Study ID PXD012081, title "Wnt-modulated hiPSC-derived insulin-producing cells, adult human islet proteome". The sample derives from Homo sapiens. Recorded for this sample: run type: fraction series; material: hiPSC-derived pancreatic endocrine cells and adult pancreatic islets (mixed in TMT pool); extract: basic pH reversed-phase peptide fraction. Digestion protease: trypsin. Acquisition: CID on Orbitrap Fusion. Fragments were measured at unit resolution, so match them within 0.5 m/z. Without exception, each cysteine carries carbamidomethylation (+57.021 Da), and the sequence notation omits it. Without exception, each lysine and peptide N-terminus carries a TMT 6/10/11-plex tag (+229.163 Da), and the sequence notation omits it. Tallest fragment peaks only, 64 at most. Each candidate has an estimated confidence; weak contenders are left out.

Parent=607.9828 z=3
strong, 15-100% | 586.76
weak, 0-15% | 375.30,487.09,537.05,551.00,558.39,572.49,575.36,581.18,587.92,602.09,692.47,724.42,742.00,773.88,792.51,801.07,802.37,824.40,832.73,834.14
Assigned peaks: 551.00 [b7++]; 724.42 [b10++]; 558.39 [y5-NH3]
Matches:
* ERESLQQM(+15.99)AEVTR	fairly high, 90%
Modified residues: oxidation on M8
Formula: C71[13C]4H129N22[15N]O27S
Calculated monoisotopic mass: 1820.9254 Da
Mass error: +0.7 ppm
Bond coverage: 2 of 12
Neutral mass: 1820.927 Da
Order not shown by the fragments: E1-Q7, M8-E10, V11-R13